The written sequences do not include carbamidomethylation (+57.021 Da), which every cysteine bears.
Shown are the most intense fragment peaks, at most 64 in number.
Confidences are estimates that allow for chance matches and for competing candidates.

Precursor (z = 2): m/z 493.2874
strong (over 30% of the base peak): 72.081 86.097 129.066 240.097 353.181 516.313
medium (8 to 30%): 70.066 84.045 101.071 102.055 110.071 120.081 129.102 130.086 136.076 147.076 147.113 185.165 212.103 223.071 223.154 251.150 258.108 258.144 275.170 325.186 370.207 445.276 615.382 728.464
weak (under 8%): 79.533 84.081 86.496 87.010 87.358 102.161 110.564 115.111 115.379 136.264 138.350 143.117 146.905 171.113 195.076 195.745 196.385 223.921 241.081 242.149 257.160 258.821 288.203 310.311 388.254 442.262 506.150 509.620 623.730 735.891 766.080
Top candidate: EQLVAGLQK, 0.99
Formula: C43H76N12O14 | Intensity explained: 67% | Bond coverage: 7 of 8 | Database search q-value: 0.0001 | Protein match: Aspartate aminotransferase (GOT2, A0A671UCE4) | Organism: Sparus aurata | Neutral mass: 984.560 Da | Stretches of unproven order: E1-Q2
Identified fragments: {"72.081": "imm. V", "84.045": "imm. E-H2O", "84.081": "imm. K-NH3", "86.097": "imm. L/I", "101.071": "imm. Q", "102.055": "a1", "129.066": "internal AG", "129.102": "y1-H2O", "130.086": "y1-NH3", "143.117": "internal VA-CO", "147.113": "y1", "171.113": "internal VA", "240.097": "b2-H2O", "241.081": "b2-NH3", "242.149": "internal QL", "257.160": "y2-H2O", "258.108": "b2", "258.144": "y2-NH3", "275.170": "y2", "353.181": "b3-H2O", "370.207": "internal AGLQ", "388.254": "y3", "445.276": "y4", "516.313": "y5", "615.382": "y6", "728.464": "y7"}

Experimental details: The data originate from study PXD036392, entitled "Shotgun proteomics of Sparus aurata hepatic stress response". Organism(s): Sparus aurata. Conditions of this sample: material: liver; trial: overcrowding; time: 54 days. Peptides were produced with trypsin as the protease. These spectra were measured on Q Exactive.